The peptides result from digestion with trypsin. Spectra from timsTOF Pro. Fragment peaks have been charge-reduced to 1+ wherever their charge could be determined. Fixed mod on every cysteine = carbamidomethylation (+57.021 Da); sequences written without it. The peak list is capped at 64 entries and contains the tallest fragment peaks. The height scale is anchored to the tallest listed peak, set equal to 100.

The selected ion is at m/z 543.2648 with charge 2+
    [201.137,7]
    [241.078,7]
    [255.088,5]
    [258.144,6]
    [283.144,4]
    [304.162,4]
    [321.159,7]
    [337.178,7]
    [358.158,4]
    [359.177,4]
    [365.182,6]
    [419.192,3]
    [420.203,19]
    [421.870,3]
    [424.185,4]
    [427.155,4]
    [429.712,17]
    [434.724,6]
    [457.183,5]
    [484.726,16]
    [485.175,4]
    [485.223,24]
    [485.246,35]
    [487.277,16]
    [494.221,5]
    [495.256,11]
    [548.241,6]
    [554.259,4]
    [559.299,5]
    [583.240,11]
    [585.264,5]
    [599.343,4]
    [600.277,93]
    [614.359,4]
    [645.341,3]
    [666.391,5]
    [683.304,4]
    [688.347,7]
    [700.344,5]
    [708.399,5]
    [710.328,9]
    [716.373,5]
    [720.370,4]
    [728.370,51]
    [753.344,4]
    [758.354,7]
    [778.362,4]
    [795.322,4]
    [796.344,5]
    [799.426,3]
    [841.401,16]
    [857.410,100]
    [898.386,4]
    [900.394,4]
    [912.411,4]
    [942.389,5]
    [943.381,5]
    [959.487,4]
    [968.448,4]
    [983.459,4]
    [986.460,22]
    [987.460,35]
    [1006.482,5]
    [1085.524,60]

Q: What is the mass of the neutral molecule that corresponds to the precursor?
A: 1084.515 Da, i.e. (m/z − 1.00728) × 2.

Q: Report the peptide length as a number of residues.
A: A total of 8 residues.

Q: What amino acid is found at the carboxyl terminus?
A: Arginine, i.e. R.

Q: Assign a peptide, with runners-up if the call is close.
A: VEEKDFYR
Estimated confidence: secure

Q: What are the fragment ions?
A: {"internal EK": 258.144, "y2-NH3": 321.159, "b3": 358.158, "y6-H2O(2+)": 420.203, "y7-H2O(2+)": 484.726, "y7-NH3(2+)": 485.223, "y3": 485.246, "internal KDFY": 554.259, "y4-NH3": 583.240, "y4": 600.277, "y5": 728.370, "y6": 857.410, "y7-H2O": 968.448, "y7": 986.460, "p": 1085.524}